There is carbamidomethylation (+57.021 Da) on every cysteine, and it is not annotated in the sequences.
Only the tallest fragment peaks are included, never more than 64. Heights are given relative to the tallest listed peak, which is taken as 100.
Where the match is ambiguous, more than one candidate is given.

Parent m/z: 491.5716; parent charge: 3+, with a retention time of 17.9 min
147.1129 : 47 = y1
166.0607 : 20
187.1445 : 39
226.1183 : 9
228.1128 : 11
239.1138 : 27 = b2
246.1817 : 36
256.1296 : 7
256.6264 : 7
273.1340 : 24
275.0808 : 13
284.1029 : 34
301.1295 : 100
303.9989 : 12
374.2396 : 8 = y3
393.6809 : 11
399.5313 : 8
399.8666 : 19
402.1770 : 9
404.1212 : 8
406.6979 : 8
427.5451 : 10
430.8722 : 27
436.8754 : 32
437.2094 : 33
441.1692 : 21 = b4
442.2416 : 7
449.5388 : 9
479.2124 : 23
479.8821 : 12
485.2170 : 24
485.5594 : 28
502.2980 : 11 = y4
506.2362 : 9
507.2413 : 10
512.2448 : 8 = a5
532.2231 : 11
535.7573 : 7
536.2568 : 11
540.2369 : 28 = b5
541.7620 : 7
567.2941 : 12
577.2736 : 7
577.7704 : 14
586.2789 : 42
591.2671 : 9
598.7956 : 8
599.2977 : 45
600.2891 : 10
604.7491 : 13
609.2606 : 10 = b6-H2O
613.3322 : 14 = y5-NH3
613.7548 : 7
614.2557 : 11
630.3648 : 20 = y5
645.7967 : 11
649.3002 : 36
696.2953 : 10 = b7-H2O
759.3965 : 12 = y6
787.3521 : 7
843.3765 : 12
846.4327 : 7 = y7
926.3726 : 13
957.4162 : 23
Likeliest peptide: THSDVSSEQQNLK (prob. 99%)
Molecular formula: C59H97N19O25
Calculated monoisotopic mass: 1471.6903 Da
Bonds covered: 9 of 12
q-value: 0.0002
From protein: Glucocorticoid receptor (NR3C1, A0A3Q1M7I4)
Taxon: Bos taurus
Observed mass: 1471.693 Da
Order taken from the database: T1-H2, S3-D4, N11-L12
Likely also present: YHTINGHNCEVK (3+, m/z 491.23): y2 246.1817, b2 301.1295, b3 402.1770, y5 649.3002, y7 843.3765, y8 957.4162

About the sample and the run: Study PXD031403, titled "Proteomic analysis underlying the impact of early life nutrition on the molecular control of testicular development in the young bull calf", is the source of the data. The sample comes from Bos taurus. Experimental condition: material: testes parenchyma. Protein cleavage by trypsin. Instrument = Q Exactive; fragmentation = HCD.